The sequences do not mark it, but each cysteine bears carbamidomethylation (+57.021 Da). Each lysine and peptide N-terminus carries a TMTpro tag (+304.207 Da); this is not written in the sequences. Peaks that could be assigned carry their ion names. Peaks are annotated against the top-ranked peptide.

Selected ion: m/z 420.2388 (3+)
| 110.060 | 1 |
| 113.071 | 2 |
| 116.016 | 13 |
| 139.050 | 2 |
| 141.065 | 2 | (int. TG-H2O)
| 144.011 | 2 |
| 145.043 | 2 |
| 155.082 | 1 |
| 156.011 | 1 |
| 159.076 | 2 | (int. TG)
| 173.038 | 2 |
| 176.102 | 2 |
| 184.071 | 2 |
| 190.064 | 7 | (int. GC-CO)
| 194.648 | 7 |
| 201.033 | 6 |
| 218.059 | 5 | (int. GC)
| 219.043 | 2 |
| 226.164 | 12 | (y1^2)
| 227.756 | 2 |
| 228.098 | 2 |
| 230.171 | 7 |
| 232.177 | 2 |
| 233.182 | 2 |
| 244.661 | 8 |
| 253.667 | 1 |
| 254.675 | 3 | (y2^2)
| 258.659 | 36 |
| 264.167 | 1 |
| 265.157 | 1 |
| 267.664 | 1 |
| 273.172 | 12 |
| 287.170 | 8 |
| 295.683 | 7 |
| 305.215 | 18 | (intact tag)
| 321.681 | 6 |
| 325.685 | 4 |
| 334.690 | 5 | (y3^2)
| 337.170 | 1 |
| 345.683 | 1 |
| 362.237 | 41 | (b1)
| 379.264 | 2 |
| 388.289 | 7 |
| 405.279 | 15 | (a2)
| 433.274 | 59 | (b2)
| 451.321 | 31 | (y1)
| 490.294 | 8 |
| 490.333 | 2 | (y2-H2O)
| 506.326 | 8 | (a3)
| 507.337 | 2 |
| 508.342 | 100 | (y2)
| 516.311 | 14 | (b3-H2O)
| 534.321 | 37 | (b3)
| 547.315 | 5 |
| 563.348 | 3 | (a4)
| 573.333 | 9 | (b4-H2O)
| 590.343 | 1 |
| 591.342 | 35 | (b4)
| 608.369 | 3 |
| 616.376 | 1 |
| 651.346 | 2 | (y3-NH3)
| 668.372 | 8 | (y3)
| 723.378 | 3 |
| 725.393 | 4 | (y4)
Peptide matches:
1. GATGCGK [90%]
Modifications: only the fixed ones; Elemental formula: C40[13C]14H93N11[15N]4O16S; Calculated mass: 1257.6997 Da; Error: -4.0 ppm; Intensity explained: 70%; Cleavages seen: 6 of 6; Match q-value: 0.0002; Protein: ATP-dependent RNA helicase A (DHX9, Q08211); Protein positions: 411-417; Neutral mass: 1257.695 Da; Residues the ladder does not order: none

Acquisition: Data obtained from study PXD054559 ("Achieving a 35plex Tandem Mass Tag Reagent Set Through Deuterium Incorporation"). This one is from Homo sapiens. Sample details: material: cells. Digestion was done with trypsin. Fragmentation was carried out by HCD.